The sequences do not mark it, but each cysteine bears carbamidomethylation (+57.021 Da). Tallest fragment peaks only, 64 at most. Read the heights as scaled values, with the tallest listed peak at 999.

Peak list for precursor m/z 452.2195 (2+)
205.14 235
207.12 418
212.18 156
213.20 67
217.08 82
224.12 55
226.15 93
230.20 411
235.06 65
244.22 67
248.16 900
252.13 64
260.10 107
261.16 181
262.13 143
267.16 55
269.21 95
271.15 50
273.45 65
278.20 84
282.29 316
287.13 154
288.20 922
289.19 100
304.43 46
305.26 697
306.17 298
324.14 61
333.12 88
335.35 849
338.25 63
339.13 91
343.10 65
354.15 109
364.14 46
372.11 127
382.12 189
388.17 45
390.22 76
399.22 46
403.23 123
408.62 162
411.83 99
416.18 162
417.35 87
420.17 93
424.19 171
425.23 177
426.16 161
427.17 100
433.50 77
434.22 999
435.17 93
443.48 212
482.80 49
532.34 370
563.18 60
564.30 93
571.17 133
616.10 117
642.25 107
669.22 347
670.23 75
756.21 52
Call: SFHEDLR
Assignment confidence: 0.99
Elemental formula: C39H58N12O13 | Monoisotopic mass: 902.4246 Da | Precursor error: -0.2 ppm | Matched intensity: 32% | Bonds covered: 4 of 6 | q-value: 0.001 | Protein: RNA polymerase sigma-B factor (sigB, P06574) | Location: 54-60 | Neutral mass: 902.424 Da
What each peak is: y2 = 288.20, y3 = 403.23, y4 = 532.34, y5 = 669.22, y5²⁺ = 335.35, b2 = 235.06, b3 = 372.11, b5 = 616.10, y2-NH3 = 271.15, b2-H2O = 217.08, b3-H2O = 354.15, a2 = 207.12, precursor-H2O²⁺ = 443.48, y5+i = 670.23

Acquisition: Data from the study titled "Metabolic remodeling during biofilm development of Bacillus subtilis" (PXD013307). Sample species: Bacillus subtilis subsp. subtilis NCIB 3610 = ATCC 6051 = DSM 10. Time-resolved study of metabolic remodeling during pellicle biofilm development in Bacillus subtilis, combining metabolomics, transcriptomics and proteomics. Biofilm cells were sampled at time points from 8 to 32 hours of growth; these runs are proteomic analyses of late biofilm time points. Sample conditions: strain: NCIB 3610; material: pellicle biofilm cells; time: 28 h. The proteins had been digested by trypsin. Fragmentation method: HCD. The fragment scans are low resolution (about ±0.5 m/z).